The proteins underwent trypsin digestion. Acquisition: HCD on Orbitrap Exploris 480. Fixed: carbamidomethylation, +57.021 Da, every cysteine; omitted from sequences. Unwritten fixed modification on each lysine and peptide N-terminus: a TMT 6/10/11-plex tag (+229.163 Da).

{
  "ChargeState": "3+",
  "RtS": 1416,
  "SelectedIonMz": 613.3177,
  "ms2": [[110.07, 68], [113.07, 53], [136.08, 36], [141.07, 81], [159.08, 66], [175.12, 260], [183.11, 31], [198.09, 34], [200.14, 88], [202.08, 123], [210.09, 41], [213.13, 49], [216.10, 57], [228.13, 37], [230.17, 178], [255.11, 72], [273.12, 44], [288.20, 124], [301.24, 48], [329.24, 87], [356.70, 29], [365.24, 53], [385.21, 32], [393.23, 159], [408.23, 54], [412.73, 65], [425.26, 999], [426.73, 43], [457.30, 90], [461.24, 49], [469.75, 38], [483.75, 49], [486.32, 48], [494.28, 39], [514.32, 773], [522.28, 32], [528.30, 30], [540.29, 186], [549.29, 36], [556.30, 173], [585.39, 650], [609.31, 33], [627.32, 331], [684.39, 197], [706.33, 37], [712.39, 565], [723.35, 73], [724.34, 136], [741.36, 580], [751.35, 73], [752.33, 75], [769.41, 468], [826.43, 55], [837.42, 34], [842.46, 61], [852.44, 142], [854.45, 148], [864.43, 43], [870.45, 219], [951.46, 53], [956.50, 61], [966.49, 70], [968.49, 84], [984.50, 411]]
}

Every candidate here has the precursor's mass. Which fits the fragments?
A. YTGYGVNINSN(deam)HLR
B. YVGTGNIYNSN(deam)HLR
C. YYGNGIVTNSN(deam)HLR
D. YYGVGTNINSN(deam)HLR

YYGVGTNINSN(deam)HLR, listed as D. Matching the b and y ions to the spectrum gives 14 for A, 9 for B, 10 for C and 16 for D.

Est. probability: 99%
Fragment annotation:
ion	m/z
imm(H)	110.07
imm(Y)	136.08
int. GT-H2O	141.07
int. GT	159.08
y1	175.12
int. TN-H2O	198.09
int. NI-CO	200.14
y3^2+	213.13
int. TN	216.10
int. NI	228.13
intact tag	230.17
int. GTN-H2O	255.11
int. GTN	273.12
y2	288.20
a1	365.24
b1	393.23
y3-NH3	408.23
y3	425.26
y4-H2O	522.28
a2	528.30
y4	540.29
b2	556.30
y5-H2O	609.31
y5	627.32
a4	684.39
b4	712.39
y13^2+	723.35
y6-NH3	724.34
y6	741.36
b5	769.41
y7-NH3	837.42
a6	842.46
b6-H2O	852.44
y7	854.45
b6	870.45
y8-NH3	951.46
a7	956.50
b7-H2O	966.49
y8	968.49
b7	984.50